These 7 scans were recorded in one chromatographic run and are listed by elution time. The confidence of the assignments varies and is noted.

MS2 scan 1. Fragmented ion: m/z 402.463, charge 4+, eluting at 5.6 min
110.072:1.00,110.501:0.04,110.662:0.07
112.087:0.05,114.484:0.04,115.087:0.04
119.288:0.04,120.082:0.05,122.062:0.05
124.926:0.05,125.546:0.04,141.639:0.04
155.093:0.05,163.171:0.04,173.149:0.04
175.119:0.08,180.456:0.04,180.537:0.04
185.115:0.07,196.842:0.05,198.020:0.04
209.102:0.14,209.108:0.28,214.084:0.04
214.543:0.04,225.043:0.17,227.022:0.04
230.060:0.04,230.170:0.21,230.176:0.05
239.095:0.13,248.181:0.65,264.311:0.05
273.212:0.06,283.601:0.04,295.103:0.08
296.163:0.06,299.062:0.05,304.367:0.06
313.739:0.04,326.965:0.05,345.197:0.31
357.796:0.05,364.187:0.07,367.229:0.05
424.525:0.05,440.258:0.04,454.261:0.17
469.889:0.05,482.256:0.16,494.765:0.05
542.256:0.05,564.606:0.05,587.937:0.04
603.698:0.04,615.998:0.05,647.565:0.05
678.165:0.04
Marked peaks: none
Best match: unknown
Neutral mass: 1605.823 Da

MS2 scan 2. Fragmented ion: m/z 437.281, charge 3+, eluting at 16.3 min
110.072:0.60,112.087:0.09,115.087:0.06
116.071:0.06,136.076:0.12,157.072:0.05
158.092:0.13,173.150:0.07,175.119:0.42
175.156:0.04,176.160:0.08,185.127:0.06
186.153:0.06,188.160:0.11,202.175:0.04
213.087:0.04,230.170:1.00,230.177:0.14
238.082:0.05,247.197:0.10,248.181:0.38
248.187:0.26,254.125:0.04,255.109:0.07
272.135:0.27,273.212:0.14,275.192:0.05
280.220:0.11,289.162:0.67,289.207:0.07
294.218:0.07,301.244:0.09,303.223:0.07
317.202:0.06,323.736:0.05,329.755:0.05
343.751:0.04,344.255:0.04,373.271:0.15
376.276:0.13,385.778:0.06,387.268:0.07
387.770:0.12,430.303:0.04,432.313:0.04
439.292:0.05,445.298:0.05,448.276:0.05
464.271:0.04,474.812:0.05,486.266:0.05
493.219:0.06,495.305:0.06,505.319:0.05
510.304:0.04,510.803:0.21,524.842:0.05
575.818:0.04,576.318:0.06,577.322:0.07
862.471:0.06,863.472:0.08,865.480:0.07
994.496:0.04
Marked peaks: none
Best match: not identified
Neutral mass: 1308.821 Da

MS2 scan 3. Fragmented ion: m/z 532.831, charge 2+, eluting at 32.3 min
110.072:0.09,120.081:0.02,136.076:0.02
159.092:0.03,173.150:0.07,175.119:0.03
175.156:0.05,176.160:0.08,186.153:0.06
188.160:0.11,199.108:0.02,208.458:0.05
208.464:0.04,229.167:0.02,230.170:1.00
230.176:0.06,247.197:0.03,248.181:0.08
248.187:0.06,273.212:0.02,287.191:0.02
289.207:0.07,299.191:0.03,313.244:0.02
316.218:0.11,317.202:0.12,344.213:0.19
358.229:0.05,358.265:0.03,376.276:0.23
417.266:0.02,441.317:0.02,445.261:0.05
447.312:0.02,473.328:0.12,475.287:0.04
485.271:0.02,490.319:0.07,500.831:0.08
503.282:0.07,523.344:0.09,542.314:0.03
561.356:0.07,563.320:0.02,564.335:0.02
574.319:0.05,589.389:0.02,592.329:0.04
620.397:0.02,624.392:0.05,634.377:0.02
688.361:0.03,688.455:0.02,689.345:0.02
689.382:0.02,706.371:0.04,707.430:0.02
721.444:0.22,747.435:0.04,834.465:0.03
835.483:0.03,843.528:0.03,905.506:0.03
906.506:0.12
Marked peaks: y1 +K[+229.1629] 376.276 | y2 +A 447.312 | b1 +[+229.1629]-G 287.191 | b2 +A 358.229 | b3 +S 445.261 | y1-H2O 358.265 | a3 417.266 | tag ion 230.170
Best match: [+229.1629]-GASATAK[+229.1629] at M+1
Certainty: 35%
Lower-ranked matches: [+229.1629]-NPVRPPR (15%)
More than one peptide fits the precursor and some of the fragments.
Neutral mass: 1063.647 Da (M+1 peak)

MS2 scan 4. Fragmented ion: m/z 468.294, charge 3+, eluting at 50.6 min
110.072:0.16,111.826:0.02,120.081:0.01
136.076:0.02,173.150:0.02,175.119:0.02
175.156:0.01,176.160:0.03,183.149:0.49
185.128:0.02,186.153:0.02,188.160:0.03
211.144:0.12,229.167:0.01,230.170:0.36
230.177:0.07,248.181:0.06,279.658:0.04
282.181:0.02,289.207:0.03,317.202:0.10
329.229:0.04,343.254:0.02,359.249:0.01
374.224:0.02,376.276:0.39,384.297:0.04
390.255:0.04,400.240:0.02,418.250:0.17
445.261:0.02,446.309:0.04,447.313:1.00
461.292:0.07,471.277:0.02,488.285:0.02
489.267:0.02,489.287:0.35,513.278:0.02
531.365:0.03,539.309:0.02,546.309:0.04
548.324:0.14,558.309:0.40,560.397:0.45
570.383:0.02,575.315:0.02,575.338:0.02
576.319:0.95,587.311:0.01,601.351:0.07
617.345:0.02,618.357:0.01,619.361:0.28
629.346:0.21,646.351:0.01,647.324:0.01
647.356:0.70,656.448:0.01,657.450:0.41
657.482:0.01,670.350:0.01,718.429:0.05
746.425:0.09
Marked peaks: none
Best match: unassigned
Neutral mass: 1401.860 Da

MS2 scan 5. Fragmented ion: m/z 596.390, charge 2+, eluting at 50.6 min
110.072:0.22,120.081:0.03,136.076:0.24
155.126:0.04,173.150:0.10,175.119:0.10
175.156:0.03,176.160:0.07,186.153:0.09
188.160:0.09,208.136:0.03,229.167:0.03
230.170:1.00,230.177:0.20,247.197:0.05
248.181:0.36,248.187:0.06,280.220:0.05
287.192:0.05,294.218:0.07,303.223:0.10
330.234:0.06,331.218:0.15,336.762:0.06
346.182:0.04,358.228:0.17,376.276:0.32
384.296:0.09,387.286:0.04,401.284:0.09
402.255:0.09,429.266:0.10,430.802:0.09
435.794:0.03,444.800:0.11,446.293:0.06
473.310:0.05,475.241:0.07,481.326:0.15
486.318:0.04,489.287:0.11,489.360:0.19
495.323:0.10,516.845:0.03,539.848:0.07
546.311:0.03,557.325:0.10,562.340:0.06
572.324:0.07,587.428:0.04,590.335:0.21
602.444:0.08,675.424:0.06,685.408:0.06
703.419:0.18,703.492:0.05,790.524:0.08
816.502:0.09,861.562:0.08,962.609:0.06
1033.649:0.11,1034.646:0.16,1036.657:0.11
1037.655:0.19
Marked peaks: y1 +K[+229.1629] 376.276 | y2 +L 489.360 | y3 +L 602.444 | y4 +T 703.492 | y5 +S 790.524 | y6 +A 861.562 | b1 +[+229.1629]-T 331.218 | b2 +A 402.255 | b3 +S 489.287 | b4 +T 590.335 | b5 +L 703.419 | b6 +L 816.502 | b4-H2O 572.324 | b5-H2O 685.408 | a1 303.223 | a4 562.340 | a5 675.424 | tag ion 230.170
Best match: [+229.1629]-TASTLLK[+229.1629]
Certainty: 85%
PTMs: a TMT 6/10/11-plex tag on the N-terminus and a TMT 6/10/11-plex tag on K7 | Neutral mass: 1190.765 Da

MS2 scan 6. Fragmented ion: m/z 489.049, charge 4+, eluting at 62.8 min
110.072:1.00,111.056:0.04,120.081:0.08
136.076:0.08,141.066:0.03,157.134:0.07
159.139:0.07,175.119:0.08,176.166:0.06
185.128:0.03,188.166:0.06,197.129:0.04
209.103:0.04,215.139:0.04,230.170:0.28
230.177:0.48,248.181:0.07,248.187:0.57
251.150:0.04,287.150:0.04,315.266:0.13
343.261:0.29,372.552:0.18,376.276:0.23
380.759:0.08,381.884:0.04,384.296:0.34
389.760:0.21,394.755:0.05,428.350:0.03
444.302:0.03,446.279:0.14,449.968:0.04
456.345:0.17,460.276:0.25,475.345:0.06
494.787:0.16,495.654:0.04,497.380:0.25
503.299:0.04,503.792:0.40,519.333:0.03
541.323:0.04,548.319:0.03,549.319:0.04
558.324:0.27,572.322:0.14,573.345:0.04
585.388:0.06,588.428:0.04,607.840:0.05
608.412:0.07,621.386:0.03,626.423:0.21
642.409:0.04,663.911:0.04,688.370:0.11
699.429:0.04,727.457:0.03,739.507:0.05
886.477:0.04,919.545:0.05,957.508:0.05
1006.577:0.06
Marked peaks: none
Best match: unidentified
Neutral mass: 1952.167 Da

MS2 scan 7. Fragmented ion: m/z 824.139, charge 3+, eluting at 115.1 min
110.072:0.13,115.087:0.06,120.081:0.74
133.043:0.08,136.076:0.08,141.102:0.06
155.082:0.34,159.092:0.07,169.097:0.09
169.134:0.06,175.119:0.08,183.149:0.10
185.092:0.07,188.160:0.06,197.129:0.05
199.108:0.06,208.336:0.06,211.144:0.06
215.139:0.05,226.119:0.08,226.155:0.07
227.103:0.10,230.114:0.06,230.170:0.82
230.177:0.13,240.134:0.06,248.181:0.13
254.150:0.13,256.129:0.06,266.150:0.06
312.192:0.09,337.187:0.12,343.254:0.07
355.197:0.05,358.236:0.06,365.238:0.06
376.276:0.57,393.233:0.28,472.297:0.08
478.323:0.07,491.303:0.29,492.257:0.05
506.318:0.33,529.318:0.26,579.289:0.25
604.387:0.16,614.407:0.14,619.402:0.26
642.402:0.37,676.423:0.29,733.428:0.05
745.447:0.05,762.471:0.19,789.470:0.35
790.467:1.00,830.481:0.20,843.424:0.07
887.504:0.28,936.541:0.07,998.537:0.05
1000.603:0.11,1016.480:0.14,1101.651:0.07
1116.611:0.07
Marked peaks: none
Best match: no confident match
Neutral mass: 2469.395 Da

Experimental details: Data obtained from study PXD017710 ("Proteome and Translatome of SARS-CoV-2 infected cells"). Species: Homo sapiens. Sample conditions: run type: fraction series; material: cells; fraction: 6. Digested with trypsin. For these measurements the instrument was Q Exactive HF and fragmentation was done by HCD.